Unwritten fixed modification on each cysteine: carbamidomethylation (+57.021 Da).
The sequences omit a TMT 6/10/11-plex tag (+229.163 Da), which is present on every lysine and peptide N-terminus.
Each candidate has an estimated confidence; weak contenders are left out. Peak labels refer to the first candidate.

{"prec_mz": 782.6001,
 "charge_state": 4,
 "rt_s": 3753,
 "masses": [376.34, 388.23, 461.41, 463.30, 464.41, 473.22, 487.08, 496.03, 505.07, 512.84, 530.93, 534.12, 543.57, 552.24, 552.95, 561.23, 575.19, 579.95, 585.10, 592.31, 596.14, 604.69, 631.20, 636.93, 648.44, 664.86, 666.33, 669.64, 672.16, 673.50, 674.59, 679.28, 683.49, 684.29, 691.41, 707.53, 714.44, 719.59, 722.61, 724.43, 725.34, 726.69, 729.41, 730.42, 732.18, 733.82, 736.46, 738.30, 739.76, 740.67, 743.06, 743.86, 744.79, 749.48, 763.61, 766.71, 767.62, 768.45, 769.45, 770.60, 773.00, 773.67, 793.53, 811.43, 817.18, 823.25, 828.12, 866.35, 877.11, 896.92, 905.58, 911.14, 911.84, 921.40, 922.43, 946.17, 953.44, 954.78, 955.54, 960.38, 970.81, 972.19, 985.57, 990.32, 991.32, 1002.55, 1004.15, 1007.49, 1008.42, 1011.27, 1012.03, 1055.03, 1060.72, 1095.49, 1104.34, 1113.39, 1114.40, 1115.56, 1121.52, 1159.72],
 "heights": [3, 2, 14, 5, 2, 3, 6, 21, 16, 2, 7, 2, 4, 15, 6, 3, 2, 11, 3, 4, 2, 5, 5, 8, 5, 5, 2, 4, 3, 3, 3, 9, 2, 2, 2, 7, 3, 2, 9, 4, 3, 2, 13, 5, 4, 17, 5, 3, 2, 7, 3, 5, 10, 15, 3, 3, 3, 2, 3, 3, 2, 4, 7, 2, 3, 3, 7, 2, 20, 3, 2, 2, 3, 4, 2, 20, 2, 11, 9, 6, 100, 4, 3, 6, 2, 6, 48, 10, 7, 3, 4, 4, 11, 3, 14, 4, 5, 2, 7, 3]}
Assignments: {"y8^2": 579.95, "y11^2 +DAV": 722.61, "y14^2 +PVL": 877.11, "y16^2 +SS(ph)": 1004.15, "y17^2 +I": 1060.72, "b4": 592.31, "b5 +S": 679.28, "b7 +NQ": 921.40, "b7^2": 461.41, "b9 +SI": 1121.52, "y18^2 or b9-17": 1104.34, "b7 iso1": 922.43}
Candidate peptides:
#1 AGM(ox)SSNQSISS(ph)PVLDAVPRT(ph)PS(ph)RER | probable
Elemental formula: C116[13C]4H207N37[15N]O51P3S
Theoretical neutral mass: 3126.3811 Da
Precursor error: -3.1 ppm
Intensity explained: 22%
Bond coverage: 8 of 24
Species: Homo sapiens
Precursor neutral mass: 3126.371 Da
Residues the ladder does not order: A1-S4, N6-Q7, S10-S11, P12-L14, D15-V17, P18-R25

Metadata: The sample was prepared from Homo sapiens. Experimental condition: strain: HEK293T; material: cells; extract: phosphopeptide enrichment (Fe-NTA); fraction: 3. Protease for the digest: trypsin. Instrument: Orbitrap Fusion Lumos (fragmentation by CID). The fragment scans are low resolution (about ±0.5 m/z).